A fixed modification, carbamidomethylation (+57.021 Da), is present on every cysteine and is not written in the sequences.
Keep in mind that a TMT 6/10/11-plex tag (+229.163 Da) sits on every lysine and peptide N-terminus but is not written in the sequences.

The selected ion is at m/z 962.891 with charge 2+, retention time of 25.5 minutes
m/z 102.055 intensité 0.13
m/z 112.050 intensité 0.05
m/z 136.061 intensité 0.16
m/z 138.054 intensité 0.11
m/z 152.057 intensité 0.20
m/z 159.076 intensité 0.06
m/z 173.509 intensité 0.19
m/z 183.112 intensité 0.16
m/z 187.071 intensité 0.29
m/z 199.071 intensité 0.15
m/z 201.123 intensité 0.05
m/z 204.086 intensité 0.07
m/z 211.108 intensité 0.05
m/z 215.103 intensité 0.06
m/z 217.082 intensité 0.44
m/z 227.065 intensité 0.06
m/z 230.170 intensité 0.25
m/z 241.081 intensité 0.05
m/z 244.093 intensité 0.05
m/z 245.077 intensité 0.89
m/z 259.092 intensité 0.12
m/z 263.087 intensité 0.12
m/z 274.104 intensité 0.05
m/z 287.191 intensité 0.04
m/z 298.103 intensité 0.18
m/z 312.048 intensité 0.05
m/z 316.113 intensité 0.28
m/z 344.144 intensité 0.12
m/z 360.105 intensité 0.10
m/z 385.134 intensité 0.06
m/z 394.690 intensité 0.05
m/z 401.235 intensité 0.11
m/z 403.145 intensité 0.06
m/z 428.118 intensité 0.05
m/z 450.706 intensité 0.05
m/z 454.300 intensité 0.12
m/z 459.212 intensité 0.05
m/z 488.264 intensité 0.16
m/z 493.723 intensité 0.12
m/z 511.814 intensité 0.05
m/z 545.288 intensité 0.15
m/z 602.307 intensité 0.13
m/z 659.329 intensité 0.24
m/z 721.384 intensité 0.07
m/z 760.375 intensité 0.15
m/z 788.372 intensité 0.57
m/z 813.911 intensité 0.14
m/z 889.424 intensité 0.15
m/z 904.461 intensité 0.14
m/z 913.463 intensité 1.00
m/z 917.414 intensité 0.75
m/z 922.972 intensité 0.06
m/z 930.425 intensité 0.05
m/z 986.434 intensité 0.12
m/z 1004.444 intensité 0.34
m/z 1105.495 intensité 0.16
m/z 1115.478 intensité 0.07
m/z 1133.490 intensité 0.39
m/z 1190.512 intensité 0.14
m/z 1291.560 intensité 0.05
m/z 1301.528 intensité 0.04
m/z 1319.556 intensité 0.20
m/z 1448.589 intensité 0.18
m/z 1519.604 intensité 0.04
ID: GGGSGGGEESEGEEVDED
Match confidence: high
Molecular formula: C71[13C]4H114N19[15N]O39
Intensity explained: 70%
Bonds covered: 14 of 17
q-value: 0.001
Labelled peaks:
245.077	y2-18
917.414	b9
788.372	b8
217.082	int. ES
1133.490	b11
1004.444	b10
187.071	int. GE
316.113	int. GEE
230.170	tag ion
659.329	b7
1319.556	b13
1448.589	b14
298.103	int. GEE-18
488.264	b4
1105.495	a11
889.424	a9
199.071	int. ES-18
545.288	b5
760.375	a8
1190.512	b12
602.307	b6
102.055	imm E
986.434	b10-18
259.092	int. EE
263.087	y2
344.144	int. EVD
401.235	b3
360.105	y3-18
1115.478	b11-18
215.103	int. VD
159.076	int. GE-28
403.145	int. GEES
1291.560	a13
241.081	int. EE-18
274.104	int. SEG
244.093	int. GGE
1301.528	b13-18
287.191	b1

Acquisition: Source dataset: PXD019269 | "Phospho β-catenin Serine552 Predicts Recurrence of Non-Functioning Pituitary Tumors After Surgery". Sample origin: Homo sapiens. Experimental condition: material: pituitary tumour tissue; clinical group: non-functioning pituitary tumour; extract: TiO2 phosphopeptide enrichment; tmt channels: non-invasive/non-recurrent (126), invasive (127, 129), recurrent (130); fraction: bRPLC fraction 7. Proteins were proteolysed with trypsin. Fragmentation was carried out by HCD, with LTQ Orbitrap as the instrument.